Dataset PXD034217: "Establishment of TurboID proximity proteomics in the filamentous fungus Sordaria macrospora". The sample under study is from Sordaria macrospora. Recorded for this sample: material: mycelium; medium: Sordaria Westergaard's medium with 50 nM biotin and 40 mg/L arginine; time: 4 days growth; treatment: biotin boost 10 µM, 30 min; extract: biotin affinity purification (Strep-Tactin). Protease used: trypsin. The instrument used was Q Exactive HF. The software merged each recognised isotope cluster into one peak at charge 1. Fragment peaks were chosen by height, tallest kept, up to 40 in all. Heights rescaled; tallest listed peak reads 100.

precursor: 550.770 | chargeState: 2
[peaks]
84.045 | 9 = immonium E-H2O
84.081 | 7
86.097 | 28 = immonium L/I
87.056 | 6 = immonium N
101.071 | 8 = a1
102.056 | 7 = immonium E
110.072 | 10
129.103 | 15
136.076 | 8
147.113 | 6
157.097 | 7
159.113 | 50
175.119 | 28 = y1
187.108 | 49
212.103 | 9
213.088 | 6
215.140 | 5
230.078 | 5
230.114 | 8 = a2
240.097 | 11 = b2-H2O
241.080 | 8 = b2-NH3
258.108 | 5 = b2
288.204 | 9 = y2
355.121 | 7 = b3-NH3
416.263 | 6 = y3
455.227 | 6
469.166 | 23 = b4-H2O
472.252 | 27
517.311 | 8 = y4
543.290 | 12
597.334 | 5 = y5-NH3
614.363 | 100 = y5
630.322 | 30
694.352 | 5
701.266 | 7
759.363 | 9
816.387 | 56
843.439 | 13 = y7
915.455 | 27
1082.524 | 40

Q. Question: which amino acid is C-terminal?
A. Arginine, i.e. R.

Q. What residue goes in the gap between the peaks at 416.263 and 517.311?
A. It works out to 101.048, which fits threonine (T) (residue mass 101.048).

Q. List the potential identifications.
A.
1. QENDPTQLR 0.99